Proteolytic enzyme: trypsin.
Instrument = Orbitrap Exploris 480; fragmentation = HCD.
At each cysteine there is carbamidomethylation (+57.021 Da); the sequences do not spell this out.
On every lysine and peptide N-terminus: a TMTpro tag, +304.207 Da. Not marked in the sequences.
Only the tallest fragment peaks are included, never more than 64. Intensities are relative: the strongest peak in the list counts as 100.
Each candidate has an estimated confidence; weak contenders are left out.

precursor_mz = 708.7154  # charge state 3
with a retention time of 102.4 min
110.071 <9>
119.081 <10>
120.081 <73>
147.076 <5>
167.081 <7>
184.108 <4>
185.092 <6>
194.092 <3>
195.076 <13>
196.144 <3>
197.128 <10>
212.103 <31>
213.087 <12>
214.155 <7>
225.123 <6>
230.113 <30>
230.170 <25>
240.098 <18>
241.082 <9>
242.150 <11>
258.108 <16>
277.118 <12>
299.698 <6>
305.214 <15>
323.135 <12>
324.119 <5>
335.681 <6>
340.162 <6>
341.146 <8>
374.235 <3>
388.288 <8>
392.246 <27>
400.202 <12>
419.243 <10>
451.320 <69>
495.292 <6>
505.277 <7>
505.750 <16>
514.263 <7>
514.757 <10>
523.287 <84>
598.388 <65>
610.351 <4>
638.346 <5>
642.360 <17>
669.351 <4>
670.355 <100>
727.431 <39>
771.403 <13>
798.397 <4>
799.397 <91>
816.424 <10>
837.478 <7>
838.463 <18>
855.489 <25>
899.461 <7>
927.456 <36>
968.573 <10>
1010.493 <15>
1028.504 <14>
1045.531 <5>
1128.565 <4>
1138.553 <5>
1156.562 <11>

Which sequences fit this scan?
SMFEQTQIQEFK
Estimated confidence: secure

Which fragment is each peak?
120.08 Imm-F; 212.10 int(QT-H2O); 214.16 int(QI-CO); 230.11 int(QT); 240.10 int(EQ-H2O); 242.15 int(QI); 258.11 int(EQ); 277.12 int(FE); 299.70 y2++; 305.21 cleaved tag; 392.25 b1; 419.24 y4-H2O++; 451.32 y1; 495.29 a2; 505.28 b2-H2O; 523.29 b2; 598.39 y2; 642.36 a3; 670.36 b3; 727.43 y3; 771.40 a4; 799.40 b4; 837.48 y4-H2O; 838.46 y4-NH3; 855.49 y4; 899.46 a5; 927.46 b5; 968.57 y5; 1010.49 b6-H2O; 1028.50 b6; 1128.57 a7; 1138.55 b7-H2O; 1156.56 b7

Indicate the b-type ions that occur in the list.
b1, b2, b3, b4, b5, b6 and b7.